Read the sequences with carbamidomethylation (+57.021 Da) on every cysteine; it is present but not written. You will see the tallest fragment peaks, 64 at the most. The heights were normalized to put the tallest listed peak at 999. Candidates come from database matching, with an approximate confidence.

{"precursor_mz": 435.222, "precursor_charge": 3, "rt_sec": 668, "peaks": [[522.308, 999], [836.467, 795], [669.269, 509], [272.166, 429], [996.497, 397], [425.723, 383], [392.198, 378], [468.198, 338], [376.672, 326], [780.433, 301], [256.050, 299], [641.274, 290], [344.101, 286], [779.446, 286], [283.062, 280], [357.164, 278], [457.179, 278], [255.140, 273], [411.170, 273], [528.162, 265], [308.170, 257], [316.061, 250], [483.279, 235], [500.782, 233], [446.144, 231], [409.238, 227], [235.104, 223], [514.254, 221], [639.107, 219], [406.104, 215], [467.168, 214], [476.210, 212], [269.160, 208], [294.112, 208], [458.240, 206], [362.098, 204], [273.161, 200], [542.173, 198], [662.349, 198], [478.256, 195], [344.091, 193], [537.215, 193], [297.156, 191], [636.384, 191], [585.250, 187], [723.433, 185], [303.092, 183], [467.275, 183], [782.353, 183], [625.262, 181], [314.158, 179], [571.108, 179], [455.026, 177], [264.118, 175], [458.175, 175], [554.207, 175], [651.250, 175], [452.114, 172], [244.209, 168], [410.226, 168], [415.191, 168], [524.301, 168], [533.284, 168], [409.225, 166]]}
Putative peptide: GHICGGSLIHPR
Confidence: almost certain
Alternative assignments: none in contention
Modified residues: only the fixed ones
Residues the ladder does not order: G1-I3, G6-S7, P11-R12
Fragment ions: 255.140 y2-17 | 272.166 y2 | 308.170 b3 | 392.198 y3-17 | 409.225 y3 | 410.226 y8-17^2+ | 468.198 b4 | 522.308 y4 | 641.274 a7 | 651.250 b7-18 | 669.269 b7 | 779.446 y7 | 782.353 b8 | 836.467 y8 | 996.497 y9

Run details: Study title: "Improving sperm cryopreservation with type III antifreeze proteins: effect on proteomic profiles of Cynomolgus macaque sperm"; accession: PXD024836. Sample details: organism: Macaca fascicularis; material: sperm. Protease for the digest: trypsin. Tandem mass spectra were obtained on timsTOF Pro.